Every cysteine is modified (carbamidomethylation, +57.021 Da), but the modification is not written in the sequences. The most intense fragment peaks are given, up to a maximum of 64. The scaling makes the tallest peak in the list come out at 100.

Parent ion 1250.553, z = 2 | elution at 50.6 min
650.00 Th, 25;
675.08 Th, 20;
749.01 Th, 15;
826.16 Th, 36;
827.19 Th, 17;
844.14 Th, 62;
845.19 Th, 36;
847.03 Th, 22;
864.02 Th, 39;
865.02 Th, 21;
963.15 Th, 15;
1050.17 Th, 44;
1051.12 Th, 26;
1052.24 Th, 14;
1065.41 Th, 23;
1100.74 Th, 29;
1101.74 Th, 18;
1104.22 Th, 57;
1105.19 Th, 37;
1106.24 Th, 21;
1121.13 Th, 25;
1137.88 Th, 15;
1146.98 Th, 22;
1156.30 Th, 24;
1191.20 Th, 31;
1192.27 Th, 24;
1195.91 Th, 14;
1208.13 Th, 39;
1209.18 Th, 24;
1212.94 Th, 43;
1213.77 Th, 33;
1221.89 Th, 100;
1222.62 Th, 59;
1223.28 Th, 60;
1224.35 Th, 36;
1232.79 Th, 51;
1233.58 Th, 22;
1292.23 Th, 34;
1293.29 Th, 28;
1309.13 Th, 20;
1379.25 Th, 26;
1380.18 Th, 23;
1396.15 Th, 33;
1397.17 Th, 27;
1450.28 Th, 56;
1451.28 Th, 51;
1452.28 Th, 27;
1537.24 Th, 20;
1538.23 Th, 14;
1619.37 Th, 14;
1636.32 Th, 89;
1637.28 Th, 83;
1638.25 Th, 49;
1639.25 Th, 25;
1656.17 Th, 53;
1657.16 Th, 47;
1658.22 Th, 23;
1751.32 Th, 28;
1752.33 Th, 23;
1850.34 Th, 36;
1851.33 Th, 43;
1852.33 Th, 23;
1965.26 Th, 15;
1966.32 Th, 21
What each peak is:
650.00 y6
749.01 y7
826.16 b7-H2O
844.14 b7
845.19 b7 isotope
847.03 y8-NH3
864.02 y8
865.02 y8 isotope
963.15 y9
1050.17 y10
1051.12 y10 isotope
1065.41 y20++
1100.74 y21++
1104.22 b9
1105.19 b9 isotope
1121.13 y11
1191.20 b10
1192.27 b10 isotope
1208.13 y12
1209.18 y12 isotope
1212.94 b22++
1292.23 b11
1293.29 b11 isotope
1309.13 y13
1379.25 b12 or y14-NH3
1396.15 y14
1397.17 y14 isotope
1450.28 b13
1451.28 b13 isotope
1537.24 b14
1538.23 b14 isotope
1619.37 b15-NH3
1636.32 b15
1637.28 b15 isotope
1751.32 b16
1752.33 b16 isotope
Peptide: WLATDKEPYSTSASVDVDCNANG
Certainty: firm
Theoretical neutral mass: 2499.0860 Da
Cleavages seen: 13 of 22
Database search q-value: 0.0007
Measured neutral mass: 2499.091 Da
Peptide ends: one end was not made by the enzyme
Residues the ladder does not order: W1-L2, T4-E7, P8-Y9, D18-N22

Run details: Enzyme used for proteolysis: trypsin. The technique used to fragment the peptides was CID. The fragment scans are low resolution (about ±0.5 m/z).